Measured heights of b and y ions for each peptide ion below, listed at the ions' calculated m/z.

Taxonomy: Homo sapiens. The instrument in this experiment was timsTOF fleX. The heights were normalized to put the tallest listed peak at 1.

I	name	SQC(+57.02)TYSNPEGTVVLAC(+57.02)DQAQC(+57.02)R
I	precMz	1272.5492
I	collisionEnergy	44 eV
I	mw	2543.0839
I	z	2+
idx,m/e,INTENSITY,assignment
1,662.304,1.000,y5
2,841.315,0.123,b7
3,1008.399,0.719,y8
4,1121.483,0.447,y9
5,1124.431,0.219,b10
6,1423.616,0.562,b13
7,1536.700,0.342,b14

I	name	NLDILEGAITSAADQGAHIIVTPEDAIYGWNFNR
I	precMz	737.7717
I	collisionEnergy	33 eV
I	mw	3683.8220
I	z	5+
idx,m/e,INTENSITY,assignment
1,436.230,0.748,y3
2,456.245,0.522,b4
3,478.722,0.461,y7^2
4,535.264,0.730,y8^2
5,550.273,0.383,y4
6,736.353,0.548,y5
7,741.344,0.878,y12^2
8,755.393,0.583,b7
9,793.374,0.965,y6
10,826.430,1.000,b8
11,841.402,0.678,y14^2
12,939.515,0.252,b9
13,954.486,0.496,y16^2
14,956.437,0.739,y7
15,1255.585,0.330,y10

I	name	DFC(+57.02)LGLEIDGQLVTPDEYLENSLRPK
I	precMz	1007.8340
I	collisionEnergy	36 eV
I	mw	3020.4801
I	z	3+
idx,m/e,INTENSITY,assignment
1,423.133,0.293,b3
2,536.217,0.732,b4
3,593.239,0.283,b5
4,706.323,0.424,b6
5,730.873,0.687,y12^2
6,781.396,0.344,y13^2
7,830.931,0.298,y14^2
8,835.365,0.167,b7
9,887.473,0.247,y15^2
10,948.450,0.136,b8
11,980.013,0.500,y17^2
12,1037.526,1.000,y18^2
13,1063.476,0.182,b9
14,1094.068,0.126,y19^2
15,1158.589,0.530,y20^2
16,1215.132,0.263,y21^2
17,1243.642,0.460,y22^2
18,1248.557,0.056,b11
19,1248.658,0.141,y10
20,1300.184,0.364,y23^2
21,1361.641,0.051,b12
22,1460.709,0.288,b13
23,1460.738,0.177,y12

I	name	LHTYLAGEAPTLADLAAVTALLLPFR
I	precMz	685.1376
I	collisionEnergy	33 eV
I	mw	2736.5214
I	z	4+
idx,m/e,INTENSITY,assignment
1,352.198,0.264,b3
2,419.240,0.539,y3
3,443.227,0.907,b8^2
4,465.792,0.456,y8^2
5,478.745,0.401,b9^2
6,515.261,0.302,b4
7,527.272,0.214,b10^2
8,532.324,1.000,y4
9,577.796,0.659,b11^2
10,628.345,0.319,b5
11,634.338,0.385,b12^2
12,645.408,0.225,y5
13,669.856,0.341,b13^2
14,699.382,0.324,b6
15,727.370,0.357,b14^2
16,756.404,0.467,b7
17,758.492,0.231,y6
18,783.912,0.604,b15^2
19,819.430,0.527,b16^2
20,829.529,0.396,y7
21,885.446,0.885,b8
22,891.530,0.648,y17^2
23,904.483,0.379,b18^2
24,930.577,0.341,y8
25,956.484,0.571,b9
26,990.525,0.291,b20^2
27,1029.646,0.489,y9
28,1100.683,0.121,y10
29,1154.584,0.060,b11
30,1171.720,0.390,y11
31,1284.804,0.352,y12
32,1453.732,0.176,b14